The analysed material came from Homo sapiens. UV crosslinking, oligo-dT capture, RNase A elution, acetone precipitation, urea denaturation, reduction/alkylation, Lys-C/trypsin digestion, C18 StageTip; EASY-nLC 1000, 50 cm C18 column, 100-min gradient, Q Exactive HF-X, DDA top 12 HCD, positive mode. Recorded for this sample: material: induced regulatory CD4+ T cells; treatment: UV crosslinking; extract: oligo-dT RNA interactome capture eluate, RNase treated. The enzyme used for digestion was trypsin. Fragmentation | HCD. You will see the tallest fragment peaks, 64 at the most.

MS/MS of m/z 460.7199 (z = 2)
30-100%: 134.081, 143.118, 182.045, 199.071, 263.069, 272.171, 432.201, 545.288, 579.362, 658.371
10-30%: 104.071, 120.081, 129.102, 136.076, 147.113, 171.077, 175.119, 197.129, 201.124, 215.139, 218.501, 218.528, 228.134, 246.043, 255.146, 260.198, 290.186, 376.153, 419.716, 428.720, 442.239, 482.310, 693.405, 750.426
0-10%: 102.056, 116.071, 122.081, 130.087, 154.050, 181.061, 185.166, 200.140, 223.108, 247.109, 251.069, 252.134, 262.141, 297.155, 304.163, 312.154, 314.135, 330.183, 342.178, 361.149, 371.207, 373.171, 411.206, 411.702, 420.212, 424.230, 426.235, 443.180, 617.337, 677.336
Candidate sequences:
  DM(+15.99)LLC(+57.02)PR (secure, 99%)
Intensity explained: 34%; Cleavages seen: 5 of 6; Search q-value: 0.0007; Protein: Zinc finger CCCH domain-containing protein 7B (ZC3H7B, Q9UGR2); Organism: Homo sapiens; Residues whose order the peaks leave open: D1-M2
Fragment ions: 175.12 = y1+, 272.17 = y2+, 432.20 = y3+, 545.29 = y4+, 658.37 = y5+, 263.07 = b2+, 376.15 = b3+, 255.15 = y2-NH3+, 199.07 = b2-CH4SO+, 312.15 = b3-CH4SO+, 428.72 = parent-CH4SO++